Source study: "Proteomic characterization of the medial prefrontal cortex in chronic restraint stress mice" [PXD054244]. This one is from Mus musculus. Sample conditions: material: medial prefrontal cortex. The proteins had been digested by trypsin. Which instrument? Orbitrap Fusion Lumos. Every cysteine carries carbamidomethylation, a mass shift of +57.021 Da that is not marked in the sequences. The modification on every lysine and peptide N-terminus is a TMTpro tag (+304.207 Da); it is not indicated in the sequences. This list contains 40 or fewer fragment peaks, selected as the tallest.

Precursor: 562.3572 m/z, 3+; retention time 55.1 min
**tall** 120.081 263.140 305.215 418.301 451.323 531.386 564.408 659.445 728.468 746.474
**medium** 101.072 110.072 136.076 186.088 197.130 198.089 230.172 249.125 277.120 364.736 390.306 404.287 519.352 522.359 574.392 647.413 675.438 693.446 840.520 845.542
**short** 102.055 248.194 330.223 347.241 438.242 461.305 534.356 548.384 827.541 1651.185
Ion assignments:
- 451.323: y1 +K
- 564.408: y2 +I
- 693.446: y3 +E
- 840.520: y4 +F
- 418.301: b1 +L
- 531.386: b2 +I
- 659.445: b3 +Q
- 746.474: b4 +S
- 845.542: b5 +V
- 675.438: y3-H2O
- 728.468: b4-H2O
- 827.541: b5-H2O
- 390.306: a1
- 249.125: internal FE-CO
- 277.120: internal FE
- 101.072: immonium Q
- 102.055: immonium E
- 120.081: immonium F
- 305.215: cleaved tag
Possible identities: {"LIQSVFEIK": "confident, 99%"}
Monoisotopic mass: 1684.0420 Da
Intensity explained: 68%
Bond coverage: 8 of 8
Protein match: Exocyst complex component 5 (Exoc5, Q3TPX4)
Location: 275-283
Organism: Mus musculus
Order taken from the database: none